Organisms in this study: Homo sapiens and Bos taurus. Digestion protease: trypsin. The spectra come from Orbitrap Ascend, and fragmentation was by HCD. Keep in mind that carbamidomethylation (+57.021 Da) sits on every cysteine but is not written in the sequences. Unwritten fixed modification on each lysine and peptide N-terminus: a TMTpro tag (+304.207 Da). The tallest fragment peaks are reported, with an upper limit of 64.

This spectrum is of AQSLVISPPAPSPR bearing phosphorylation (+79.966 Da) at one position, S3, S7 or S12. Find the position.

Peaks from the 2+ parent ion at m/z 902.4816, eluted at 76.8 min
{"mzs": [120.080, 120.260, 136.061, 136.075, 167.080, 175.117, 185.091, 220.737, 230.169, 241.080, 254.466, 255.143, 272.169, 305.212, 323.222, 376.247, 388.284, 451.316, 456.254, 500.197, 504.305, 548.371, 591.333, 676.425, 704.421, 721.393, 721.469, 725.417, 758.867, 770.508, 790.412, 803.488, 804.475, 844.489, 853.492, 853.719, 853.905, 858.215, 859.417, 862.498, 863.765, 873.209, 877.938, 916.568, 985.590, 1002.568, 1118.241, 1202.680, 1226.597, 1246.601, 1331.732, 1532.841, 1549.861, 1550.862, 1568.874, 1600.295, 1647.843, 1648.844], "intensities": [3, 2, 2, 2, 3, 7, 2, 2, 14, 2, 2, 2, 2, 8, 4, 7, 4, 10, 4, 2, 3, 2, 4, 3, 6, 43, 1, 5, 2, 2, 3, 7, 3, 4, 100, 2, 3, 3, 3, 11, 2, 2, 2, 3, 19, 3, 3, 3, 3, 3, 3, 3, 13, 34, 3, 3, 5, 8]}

Position of the modification: S7. Written out: AQSLVIS(+79.97)PPAPSPR. The ion evidence from b3 at 591.333, b4 at 704.421 and b5 at 803.488 matches a modified S7 and not a modification on S3. Putting the modification on S7 matches y4 at 456.254 and y7 at 721.393; putting it on S12 does not.

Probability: 99%
Fragment assignments: 175.117 is y1 | 272.169 is y2 | 456.254 is y4 | 721.393 is y7 | 376.247 is b1 | 504.305 is b2 | 591.333 is b3 | 704.421 is b4 | 803.488 is b5 | 916.568 is b6 | 255.143 is y2-17 | 790.412 is y8-98 | 1002.568 is y10-98 | 1202.680 is y12-98 | 985.590 is b7-98 | 676.425 is a4 | 853.492 is p-98^2 | 167.080 is int(PS-18) | 185.091 is int(PS) | 305.212 is whole tag